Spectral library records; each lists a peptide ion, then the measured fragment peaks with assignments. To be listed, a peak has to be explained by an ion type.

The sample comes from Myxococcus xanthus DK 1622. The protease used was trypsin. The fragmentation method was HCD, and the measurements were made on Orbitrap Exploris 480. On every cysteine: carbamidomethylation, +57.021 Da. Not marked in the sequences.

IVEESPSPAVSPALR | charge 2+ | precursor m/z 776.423
m/z 259.093: 8 "int(EE)"
m/z 272.127: 1 "int(SPS)"
m/z 328.114: 8 "int(EES-H2O)"
m/z 342.203: 13 "b3"
m/z 346.125: 12 "int(EES)"
m/z 353.183: 1 "int(PSPA)"
m/z 358.161: 5 "int(VEE)"
m/z 405.746: 11 "y8++"
m/z 443.249: 2 "a4"
m/z 445.194: 4 "int(VEES)"
m/z 449.262: 2 "y9++"
m/z 452.253: 1 "int(PSPAV)"
m/z 456.294: 8 "y4"
m/z 471.246: 9 "b4"
m/z 488.780: 1 "y10-H2O++"
m/z 497.788: 10 "y10++"
m/z 532.301: 2 "y11-H2O++"
m/z 539.282: 1 "int(PSPAVS)"
m/z 540.266: 5 "b5-H2O"
m/z 541.305: 7 "y11++"
m/z 543.326: 20 "y5"
m/z 558.277: 9 "b5"
m/z 642.396: 6 "y6"
m/z 661.837: 1 "y13-NH3++"
m/z 670.349: 2 "y13++"
m/z 713.428: 2 "y7"
m/z 724.356: 1 "b7-H2O"
m/z 742.362: 2 "b7"
m/z 767.415: 3 "precursor-H2O++"
m/z 810.484: 31 "y8"
m/z 897.516: 9 "y9"
m/z 910.450: 1 "b9"
m/z 976.553: 1 "y10-H2O"
m/z 977.552: 2 "y10-H2O isotope"
m/z 994.569: 100 "y10"
m/z 1009.515: 2 "b10"
m/z 1081.601: 31 "y11"
m/z 1192.641: 2 "y12-H2O"
m/z 1210.644: 16 "y12"
m/z 1321.682: 2 "y13-H2O"
m/z 1339.686: 19 "y13"
m/z 1438.768: 1 "y14"
Certainty: 99%

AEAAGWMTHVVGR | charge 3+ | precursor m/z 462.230
m/z 254.114: 7 "b3-H2O"
m/z 272.124: 34 "b3"
m/z 284.172: 22 "y5++"
m/z 331.209: 41 "y3"
m/z 334.696: 22 "y6++"
m/z 375.149: 6 "int(GWM)"
m/z 400.216: 35 "y7++"
m/z 430.277: 41 "y4"
m/z 484.251: 6 "y8-H2O++"
m/z 484.741: 11 "y8-NH3++"
m/z 493.255: 39 "y8++"
m/z 512.759: 9 "y9-H2O++"
m/z 521.766: 100 "y9++"
m/z 548.280: 8 "y10-H2O++"
m/z 557.285: 70 "y10++"
m/z 567.337: 66 "y5"
m/z 592.803: 89 "y11++"
m/z 648.324: 11 "y12-H2O++"
m/z 657.328: 6 "y12++"
m/z 668.384: 97 "y6"
m/z 799.424: 92 "y7"
m/z 985.500: 9 "y8"
m/z 1042.521: 22 "y9"
Certainty: 99%

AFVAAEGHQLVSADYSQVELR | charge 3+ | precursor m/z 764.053
m/z 251.103: 11 "int(YS)"
m/z 274.104: 19 "int(SAD)"
m/z 288.203: 27 "y2"
m/z 318.182: 42 "b3"
m/z 389.218: 13 "b4"
m/z 417.247: 23 "y3"
m/z 456.225: 10 "b9++"
m/z 512.763: 14 "b10++"
m/z 516.314: 25 "y4"
m/z 644.377: 24 "y5"
m/z 731.405: 83 "y6"
m/z 851.432: 10 "y15++"
m/z 894.475: 90 "y7"
m/z 911.439: 30 "b9"
m/z 951.473: 18 "y17++"
m/z 977.990: 10 "y18-H2O++"
m/z 986.990: 36 "y18++"
m/z 987.495: 51 "y18++ isotope"
m/z 1009.496: 56 "y8"
m/z 1024.523: 55 "b10"
m/z 1036.527: 39 "y19++"
m/z 1080.533: 34 "y9"
m/z 1123.591: 35 "b11"
m/z 1167.564: 100 "y10"
m/z 1266.636: 26 "y11"
m/z 1379.717: 16 "y12"
m/z 1396.681: 16 "b14"
Certainty: 99%

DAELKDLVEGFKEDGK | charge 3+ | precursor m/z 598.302
m/z 316.114: 70 "b3"
m/z 319.163: 21 "y3"
m/z 390.698: 50 "y7++"
m/z 429.197: 17 "b4"
m/z 446.213: 22 "y8-H2O++"
m/z 448.207: 23 "y4"
m/z 455.220: 21 "y8++"
m/z 493.265: 15 "y13+++"
m/z 536.283: 17 "y14+++"
m/z 559.963: 45 "y15+++"
m/z 576.302: 36 "y5"
m/z 592.302: 26 "precursor-H2O+++"
m/z 592.634: 39 "precursor-NH3+++"
m/z 618.808: 33 "y11++"
m/z 672.322: 47 "b6"
m/z 682.858: 61 "y12++"
m/z 723.361: 14 "y6"
m/z 737.871: 16 "b13++"
m/z 739.400: 57 "y13++"
m/z 762.378: 16 "y7-H2O"
m/z 780.388: 68 "y7"
m/z 785.404: 85 "b7"
m/z 794.906: 16 "y14-H2O++"
m/z 795.390: 100 "b14++"
m/z 803.920: 33 "y14++"
m/z 884.474: 28 "b8"
m/z 891.424: 25 "y8-H2O"
m/z 892.414: 11 "y8-NH3"
m/z 909.429: 76 "y8"
m/z 1008.497: 18 "y9"
m/z 1236.623: 18 "y11"
Certainty: 99%

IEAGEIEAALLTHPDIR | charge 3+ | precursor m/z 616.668
m/z 258.108: 26 "int(EAG)"
m/z 272.123: 7 "int(EAA)"
m/z 288.203: 100 "y2"
m/z 314.171: 19 "b3"
m/z 385.209: 9 "int(IEAA)"
m/z 387.152: 15 "int(EAGE)"
m/z 482.787: 8 "y8++"
m/z 518.306: 7 "y9++"
m/z 553.819: 17 "y10++"
m/z 609.338: 10 "y11-H2O++"
m/z 618.346: 26 "y11++"
m/z 637.347: 29 "y5"
m/z 674.886: 16 "y12++"
m/z 738.390: 47 "y6"
m/z 767.919: 20 "y14++"
m/z 768.423: 23 "y14++ isotope"
m/z 794.421: 12 "y15-H2O++"
m/z 803.438: 69 "y15++"
m/z 851.473: 44 "y7"
m/z 858.954: 10 "y16-H2O++"
m/z 866.434: 15 "b9-H2O"
m/z 867.961: 17 "y16++"
m/z 868.456: 24 "y16++ isotope"
m/z 964.567: 44 "y8"
m/z 1035.593: 24 "y9"
m/z 1106.623: 29 "y10"
m/z 1235.663: 23 "y11"
Certainty: 99%